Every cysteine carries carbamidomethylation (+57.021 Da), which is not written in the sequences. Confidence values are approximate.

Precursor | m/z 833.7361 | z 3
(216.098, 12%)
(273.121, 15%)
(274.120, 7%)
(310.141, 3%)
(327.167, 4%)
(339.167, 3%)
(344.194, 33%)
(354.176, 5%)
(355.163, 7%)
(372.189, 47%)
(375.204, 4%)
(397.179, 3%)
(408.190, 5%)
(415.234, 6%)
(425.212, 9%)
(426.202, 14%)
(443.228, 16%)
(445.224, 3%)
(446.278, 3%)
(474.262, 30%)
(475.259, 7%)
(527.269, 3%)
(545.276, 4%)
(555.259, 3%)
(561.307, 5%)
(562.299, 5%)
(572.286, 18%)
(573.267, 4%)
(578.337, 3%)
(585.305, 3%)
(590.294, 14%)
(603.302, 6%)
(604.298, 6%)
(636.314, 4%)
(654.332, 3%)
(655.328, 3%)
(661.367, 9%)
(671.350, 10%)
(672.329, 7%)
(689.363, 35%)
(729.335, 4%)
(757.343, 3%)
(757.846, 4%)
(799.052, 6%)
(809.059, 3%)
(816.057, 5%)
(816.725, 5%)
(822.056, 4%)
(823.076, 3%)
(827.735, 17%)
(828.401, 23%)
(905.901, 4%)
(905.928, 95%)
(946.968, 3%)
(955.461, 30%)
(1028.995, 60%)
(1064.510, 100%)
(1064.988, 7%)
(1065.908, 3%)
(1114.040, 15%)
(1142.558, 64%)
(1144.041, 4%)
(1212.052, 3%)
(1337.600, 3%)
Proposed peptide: SQGVAFVPISGWHGDNMIEPTEK
How sure: 90%
Mods: none
Calculated mass: 2498.1900 Da
Precursor error: -1.4 ppm
Annotation:
1064.510,y19(2+)
905.928,y16(2+)
1142.558,y21(2+)
1028.995,y18(2+)
372.189,b4
689.363,b7
344.194,a4
955.461,y17(2+)
474.262,y4
572.286,b6-H2O
827.735,prec-H2O(3+)
443.228,b5
1114.040,y20(2+)
273.121,b3
590.294,b6
426.202,b5-NH3
216.098,b2
671.350,b7-H2O
425.212,b5-H2O
661.367,a7
355.163,b4-NH3
415.234,a5
603.302,y5
562.299,a6
354.176,b4-H2O
375.204,GVAF internal
573.267,b6-NH3
757.846,y13(2+) isotope
757.343,y13(2+)

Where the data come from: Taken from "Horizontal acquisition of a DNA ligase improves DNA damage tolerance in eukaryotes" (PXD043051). Sample species: Adineta vaga. Sample details: material: whole animal soluble protein extract. Enzymatic digestion was performed using trypsin. Data were collected on timsTOF Pro.